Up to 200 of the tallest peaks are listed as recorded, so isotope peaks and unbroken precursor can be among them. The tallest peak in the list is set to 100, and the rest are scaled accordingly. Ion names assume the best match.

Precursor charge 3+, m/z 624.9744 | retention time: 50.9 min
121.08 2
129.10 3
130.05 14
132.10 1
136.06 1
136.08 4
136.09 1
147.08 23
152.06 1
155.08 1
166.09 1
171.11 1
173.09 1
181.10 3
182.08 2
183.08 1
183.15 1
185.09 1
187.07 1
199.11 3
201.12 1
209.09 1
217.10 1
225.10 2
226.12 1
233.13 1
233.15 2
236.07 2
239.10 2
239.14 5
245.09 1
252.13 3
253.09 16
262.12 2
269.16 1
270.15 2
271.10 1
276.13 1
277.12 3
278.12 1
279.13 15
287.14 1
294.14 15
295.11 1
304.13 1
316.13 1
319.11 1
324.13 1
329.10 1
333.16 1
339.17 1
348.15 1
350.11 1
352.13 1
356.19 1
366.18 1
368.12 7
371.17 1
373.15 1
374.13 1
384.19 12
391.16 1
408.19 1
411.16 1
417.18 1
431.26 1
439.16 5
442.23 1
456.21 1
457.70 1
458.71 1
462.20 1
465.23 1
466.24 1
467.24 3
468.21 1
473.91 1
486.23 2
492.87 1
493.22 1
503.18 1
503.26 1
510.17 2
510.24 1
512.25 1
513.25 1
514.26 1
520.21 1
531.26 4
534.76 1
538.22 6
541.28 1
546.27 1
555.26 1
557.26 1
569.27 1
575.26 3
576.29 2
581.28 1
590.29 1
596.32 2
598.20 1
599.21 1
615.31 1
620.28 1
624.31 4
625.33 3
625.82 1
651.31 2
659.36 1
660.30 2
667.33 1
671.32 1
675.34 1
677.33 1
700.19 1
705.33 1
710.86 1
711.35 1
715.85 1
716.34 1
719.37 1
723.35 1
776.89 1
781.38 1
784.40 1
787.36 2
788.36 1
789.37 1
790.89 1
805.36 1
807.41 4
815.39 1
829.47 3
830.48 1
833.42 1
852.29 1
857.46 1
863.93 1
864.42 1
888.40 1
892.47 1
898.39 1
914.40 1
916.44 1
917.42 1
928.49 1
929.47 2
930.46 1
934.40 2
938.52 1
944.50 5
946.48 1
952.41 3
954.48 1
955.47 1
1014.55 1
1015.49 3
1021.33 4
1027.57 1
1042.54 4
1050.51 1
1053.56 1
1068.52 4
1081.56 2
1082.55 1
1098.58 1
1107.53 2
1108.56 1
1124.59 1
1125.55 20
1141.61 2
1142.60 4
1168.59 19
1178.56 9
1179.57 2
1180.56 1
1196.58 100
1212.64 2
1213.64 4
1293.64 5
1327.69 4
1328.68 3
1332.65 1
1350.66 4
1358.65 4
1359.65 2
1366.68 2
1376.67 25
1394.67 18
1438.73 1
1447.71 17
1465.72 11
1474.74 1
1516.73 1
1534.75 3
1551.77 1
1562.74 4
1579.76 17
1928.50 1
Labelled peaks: 147.08 y1, 294.14 y2, 408.19 y3, 677.33 y6, 253.09 b2, 368.12 b3, 439.16 b4, 538.22 b5, 651.31 b6, 807.41 b7, 954.48 b8, 1068.52 b9, 534.76 b9²⁺, 1125.55 b10, 1196.58 b11, 1293.64 b12, 1394.67 b13, 1465.72 b14, 1579.76 b15, 863.93 b16²⁺, 130.05 y1-NH3, 276.13 y2-H2O, 277.12 y2-NH3, 391.16 y3-NH3, 462.20 y4-NH3, 660.30 y6-NH3, 788.36 y8-NH3, 350.11 b3-H2O, 520.21 b5-H2O, 1050.51 b9-H2O, 1107.53 b10-H2O, 1178.56 b11-H2O, 1376.67 b13-H2O, 1447.71 b14-H2O, 1562.74 b15-NH3, 781.38 b15-H2O²⁺, 225.10 a2, 411.16 a4, 1168.59 a11, 1366.68 a13, 1551.77 a15, 155.08 internal TA-H2O, 171.11 internal AV, 173.09 internal TA, 181.10 internal PT-H2O, 187.07 internal DA, 199.11 internal PT, 226.12 internal GAP, 252.13 internal APT-H2O, 262.12 internal FN, 270.15 internal APT, 287.14 internal TAN, 324.13 internal HDA, 333.16 internal ANF, 384.19 internal PTAN, 531.26 internal PTANF, 278.12 y2-NH3 isotope, 1179.57 b11-H2O isotope
ID: DHDAVLRFNGAPTANFQ, 99%
Mods: none
Chemical formula: C82H121N25O26
Theoretical neutral mass: 1871.8915 Da
Share of listed intensity explained: 67%
Cleavages seen: 15 of 16

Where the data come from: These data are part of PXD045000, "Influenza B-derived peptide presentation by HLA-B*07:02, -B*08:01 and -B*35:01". Biological source: Homo sapiens. Sample conditions: strain: C1R.B*35:01; material: B-lymphoblastoid cells; genotype: transfected with HLA-B*35:01; treatment: uninfected; extract: HLA class I peptides immunopurified with W6/32 antibody; fraction: pool 9. Digestion protocol: none (no protease). These spectra were measured on Q Exactive.